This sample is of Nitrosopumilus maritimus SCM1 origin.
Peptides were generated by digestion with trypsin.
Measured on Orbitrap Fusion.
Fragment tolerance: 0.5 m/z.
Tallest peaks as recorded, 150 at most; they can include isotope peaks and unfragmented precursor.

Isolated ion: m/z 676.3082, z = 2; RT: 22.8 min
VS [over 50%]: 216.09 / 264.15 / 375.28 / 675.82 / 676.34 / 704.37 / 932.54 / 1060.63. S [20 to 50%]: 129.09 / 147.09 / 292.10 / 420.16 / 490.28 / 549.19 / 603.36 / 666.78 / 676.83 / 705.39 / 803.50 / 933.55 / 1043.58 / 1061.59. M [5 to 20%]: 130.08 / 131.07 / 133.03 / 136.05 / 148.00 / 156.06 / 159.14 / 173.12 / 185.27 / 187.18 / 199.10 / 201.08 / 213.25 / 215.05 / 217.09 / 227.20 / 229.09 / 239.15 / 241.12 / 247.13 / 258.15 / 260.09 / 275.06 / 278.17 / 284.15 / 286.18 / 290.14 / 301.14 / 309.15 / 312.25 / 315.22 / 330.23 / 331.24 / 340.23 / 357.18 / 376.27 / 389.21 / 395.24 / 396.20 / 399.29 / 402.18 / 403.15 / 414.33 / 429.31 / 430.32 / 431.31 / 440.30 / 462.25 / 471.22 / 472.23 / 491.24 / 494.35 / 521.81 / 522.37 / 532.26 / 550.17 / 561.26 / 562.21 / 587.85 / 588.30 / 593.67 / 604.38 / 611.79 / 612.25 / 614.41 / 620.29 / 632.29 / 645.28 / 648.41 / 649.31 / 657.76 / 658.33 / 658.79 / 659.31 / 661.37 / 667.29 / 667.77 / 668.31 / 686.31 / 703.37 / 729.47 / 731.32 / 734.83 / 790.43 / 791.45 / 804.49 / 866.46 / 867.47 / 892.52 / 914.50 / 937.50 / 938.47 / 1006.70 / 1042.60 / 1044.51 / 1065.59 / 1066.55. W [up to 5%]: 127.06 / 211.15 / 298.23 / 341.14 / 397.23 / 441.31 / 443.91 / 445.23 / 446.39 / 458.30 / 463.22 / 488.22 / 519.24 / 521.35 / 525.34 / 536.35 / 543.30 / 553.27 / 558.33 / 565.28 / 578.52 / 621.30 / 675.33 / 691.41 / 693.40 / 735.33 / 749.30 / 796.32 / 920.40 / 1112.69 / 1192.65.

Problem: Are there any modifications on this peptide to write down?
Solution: Affirmative: carbamidomethylation on C1.

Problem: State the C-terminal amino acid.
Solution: K = lysine.

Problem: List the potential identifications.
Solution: C[Carbamidomethyl]MQEVTIDPMK (99%)

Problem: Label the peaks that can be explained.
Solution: {"375.28": "y3+", "704.37": "y6+", "264.15": "a2+", "932.54": "y8+", "1060.63": "y9+", "803.50": "y7+", "420.16": "b3+", "292.10": "b2+", "1043.58": "y9-NH3+", "1061.59": "y9+ iso1", "933.55": "y8+ iso1", "549.19": "b4+", "490.28": "y4+", "129.09": "y1-H2O+", "603.36": "y5+", "147.09": "y1+", "705.39": "y6+ iso1", "804.49": "y7+ iso1", "1044.51": "y9-NH3+ iso1", "667.29": "p-H2O++", "133.03": "a1+", "357.18": "y3-H2O+", "376.27": "y3+ iso1", "472.23": "y4-H2O+", "403.15": "b3-NH3+", "402.18": "b3-H2O+", "648.41": "b5+", "278.17": "y2+", "1042.60": "y9-H2O+", "550.17": "b4+ iso1", "532.26": "b4-NH3+", "604.38": "y5+ iso1", "914.50": "y8-H2O+", "620.29": "a5+", "731.32": "b6-H2O+", "491.24": "y4+ iso1", "749.30": "b6+"}

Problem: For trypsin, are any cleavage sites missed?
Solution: The peptide contains none.